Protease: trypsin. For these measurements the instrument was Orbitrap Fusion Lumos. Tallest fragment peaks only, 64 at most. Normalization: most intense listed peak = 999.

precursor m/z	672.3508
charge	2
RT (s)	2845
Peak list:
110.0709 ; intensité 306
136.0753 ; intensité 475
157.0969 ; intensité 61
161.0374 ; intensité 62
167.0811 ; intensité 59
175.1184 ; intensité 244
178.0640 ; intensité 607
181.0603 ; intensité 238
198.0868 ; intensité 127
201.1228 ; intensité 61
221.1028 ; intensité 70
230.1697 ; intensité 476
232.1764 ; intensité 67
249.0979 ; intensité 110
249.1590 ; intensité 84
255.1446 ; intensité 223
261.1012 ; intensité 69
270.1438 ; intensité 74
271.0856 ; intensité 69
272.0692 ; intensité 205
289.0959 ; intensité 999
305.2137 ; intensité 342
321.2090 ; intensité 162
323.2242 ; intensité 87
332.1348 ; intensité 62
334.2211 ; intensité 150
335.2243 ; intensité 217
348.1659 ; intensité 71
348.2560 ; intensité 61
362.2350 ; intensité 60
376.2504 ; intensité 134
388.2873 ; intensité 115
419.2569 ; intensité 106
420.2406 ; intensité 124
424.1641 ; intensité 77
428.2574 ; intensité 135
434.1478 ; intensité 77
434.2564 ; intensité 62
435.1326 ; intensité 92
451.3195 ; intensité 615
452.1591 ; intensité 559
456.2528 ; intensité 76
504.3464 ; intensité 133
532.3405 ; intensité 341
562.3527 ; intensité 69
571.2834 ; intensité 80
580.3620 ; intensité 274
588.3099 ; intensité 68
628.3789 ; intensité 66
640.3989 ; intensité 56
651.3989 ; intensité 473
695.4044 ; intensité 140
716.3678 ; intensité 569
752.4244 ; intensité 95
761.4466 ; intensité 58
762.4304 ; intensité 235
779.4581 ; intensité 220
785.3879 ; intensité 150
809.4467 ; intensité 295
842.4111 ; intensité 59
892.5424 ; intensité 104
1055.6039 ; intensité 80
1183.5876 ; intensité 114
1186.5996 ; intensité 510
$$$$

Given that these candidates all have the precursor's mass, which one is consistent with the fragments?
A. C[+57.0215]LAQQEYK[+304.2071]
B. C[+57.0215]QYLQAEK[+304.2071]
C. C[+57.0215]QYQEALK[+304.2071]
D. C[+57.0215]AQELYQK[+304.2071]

Select B (C[+57.0215]QYLQAEK[+304.2071]).

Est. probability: 99%
Fragment assignments: 136.08 (imm. Y) | 261.10 (a2) | 271.09 (b2-H2O) | 272.07 (b2-NH3) | 289.10 (b2) | 305.21 (intact tag) | 424.16 (a3) | 434.15 (b3-H2O) | 435.13 (b3-NH3) | 451.32 (y1) | 452.16 (b3) | 562.35 (y2-H2O) | 580.36 (y2) | 651.40 (y3) | 761.45 (y4-H2O) | 762.43 (y4-NH3) | 779.46 (y4) | 892.54 (y5) | 1055.60 (y6)